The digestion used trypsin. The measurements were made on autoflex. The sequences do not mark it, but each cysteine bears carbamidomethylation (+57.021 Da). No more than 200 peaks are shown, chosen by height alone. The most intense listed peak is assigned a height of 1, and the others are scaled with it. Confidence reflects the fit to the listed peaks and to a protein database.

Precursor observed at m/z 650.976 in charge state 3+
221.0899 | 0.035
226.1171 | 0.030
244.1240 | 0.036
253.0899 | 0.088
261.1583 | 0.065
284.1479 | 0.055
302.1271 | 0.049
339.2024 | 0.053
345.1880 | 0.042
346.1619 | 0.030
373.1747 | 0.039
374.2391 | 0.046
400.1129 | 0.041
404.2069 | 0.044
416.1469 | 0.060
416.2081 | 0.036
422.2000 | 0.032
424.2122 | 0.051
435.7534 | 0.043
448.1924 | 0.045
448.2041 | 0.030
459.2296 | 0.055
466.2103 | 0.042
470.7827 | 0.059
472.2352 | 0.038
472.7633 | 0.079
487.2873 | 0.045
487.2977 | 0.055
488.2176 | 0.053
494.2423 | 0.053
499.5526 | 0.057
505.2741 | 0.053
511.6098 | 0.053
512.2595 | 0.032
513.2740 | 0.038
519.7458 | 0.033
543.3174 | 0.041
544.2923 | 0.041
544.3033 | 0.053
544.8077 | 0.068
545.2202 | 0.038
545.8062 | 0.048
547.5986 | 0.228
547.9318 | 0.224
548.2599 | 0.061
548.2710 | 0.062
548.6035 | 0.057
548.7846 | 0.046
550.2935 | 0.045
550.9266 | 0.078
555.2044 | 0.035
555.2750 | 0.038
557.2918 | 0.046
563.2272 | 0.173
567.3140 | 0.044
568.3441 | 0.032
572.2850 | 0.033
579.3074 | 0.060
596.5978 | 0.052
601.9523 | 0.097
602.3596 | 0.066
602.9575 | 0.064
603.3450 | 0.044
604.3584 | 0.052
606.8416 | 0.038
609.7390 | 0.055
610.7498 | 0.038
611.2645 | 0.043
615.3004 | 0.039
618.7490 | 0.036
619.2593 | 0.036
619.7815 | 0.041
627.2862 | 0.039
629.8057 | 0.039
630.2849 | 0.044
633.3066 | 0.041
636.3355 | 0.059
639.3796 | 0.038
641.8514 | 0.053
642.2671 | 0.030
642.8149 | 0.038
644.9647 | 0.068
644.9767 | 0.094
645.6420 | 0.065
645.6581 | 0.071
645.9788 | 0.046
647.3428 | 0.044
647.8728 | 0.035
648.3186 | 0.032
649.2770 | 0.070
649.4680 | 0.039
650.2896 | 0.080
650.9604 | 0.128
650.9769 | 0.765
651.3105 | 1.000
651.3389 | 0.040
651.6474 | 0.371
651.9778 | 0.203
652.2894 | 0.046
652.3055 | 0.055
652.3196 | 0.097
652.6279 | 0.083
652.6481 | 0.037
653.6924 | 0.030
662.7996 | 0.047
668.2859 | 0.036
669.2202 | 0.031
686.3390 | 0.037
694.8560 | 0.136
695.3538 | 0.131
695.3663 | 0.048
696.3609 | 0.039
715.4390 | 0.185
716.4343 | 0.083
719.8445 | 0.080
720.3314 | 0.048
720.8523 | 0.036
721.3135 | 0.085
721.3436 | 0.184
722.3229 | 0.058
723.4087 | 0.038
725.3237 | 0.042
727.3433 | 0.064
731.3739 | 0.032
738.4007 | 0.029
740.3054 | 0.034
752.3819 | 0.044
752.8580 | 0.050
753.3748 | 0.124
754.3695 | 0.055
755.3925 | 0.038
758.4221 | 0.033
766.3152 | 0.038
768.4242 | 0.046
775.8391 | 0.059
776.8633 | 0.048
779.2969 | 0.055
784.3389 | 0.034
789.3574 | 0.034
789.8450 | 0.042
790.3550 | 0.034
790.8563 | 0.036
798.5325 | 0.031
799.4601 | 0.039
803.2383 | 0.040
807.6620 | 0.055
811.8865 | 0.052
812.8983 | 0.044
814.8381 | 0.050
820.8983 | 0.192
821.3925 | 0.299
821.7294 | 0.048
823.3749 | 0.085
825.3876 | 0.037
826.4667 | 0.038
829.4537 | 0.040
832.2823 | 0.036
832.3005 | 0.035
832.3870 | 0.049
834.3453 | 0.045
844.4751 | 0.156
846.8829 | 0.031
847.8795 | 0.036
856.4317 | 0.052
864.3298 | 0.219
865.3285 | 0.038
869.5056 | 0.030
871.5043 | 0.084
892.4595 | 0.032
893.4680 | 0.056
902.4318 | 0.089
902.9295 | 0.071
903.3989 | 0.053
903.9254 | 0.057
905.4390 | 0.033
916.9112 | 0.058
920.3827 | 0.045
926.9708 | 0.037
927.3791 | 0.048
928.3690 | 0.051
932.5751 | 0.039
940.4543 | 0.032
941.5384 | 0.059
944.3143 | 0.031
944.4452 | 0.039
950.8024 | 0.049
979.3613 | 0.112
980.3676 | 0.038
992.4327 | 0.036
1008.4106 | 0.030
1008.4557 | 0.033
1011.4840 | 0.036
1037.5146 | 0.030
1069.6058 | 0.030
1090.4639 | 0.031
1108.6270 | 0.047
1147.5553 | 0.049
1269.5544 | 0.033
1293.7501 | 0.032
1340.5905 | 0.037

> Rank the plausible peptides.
{"FYHDWN[Deamidated]DKEIEVLNK": "99%"}

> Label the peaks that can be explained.
261.1583 -> y2 | 373.1747 -> internal-DKE | 374.2391 -> y3 | 448.1924 -> b3 | 544.3033 -> y9²⁺ | 544.8077 -> y9²⁺ isotope | 545.2202 -> b4-H2O | 547.5986 -> y13³⁺ | 547.9318 -> y13³⁺ isotope | 548.2710 -> y13³⁺ 2nd isotope | 548.6035 -> y13³⁺ 3rd isotope | 563.2272 -> b4 | 601.9523 -> y14³⁺ | 602.3596 -> y5 | 609.7390 -> b9-H2O²⁺ | 618.7490 -> b9²⁺ | 644.9767 -> precursor-H2O³⁺ | 650.9769 -> precursor³⁺ | 651.3105 -> precursor³⁺ isotope | 651.6474 -> precursor³⁺ 2nd isotope | 651.9778 -> precursor³⁺ 3rd isotope | 686.3390 -> y11-NH3²⁺ | 694.8560 -> y11²⁺ | 695.3538 -> y11²⁺ isotope | 715.4390 -> y6 | 752.3819 -> y12²⁺ | 789.3574 -> b12²⁺ | 811.8865 -> y13-H2O²⁺ | 820.8983 -> y13²⁺ | 821.3925 -> y13²⁺ isotope | 826.4667 -> y7-H2O | 844.4751 -> y7 | 864.3298 -> b6 | 865.3285 -> b6 isotope | 902.4318 -> y14²⁺ | 902.9295 -> y14²⁺ isotope | 979.3613 -> b7 | 980.3676 -> b7 isotope | 1069.6058 -> y9-H2O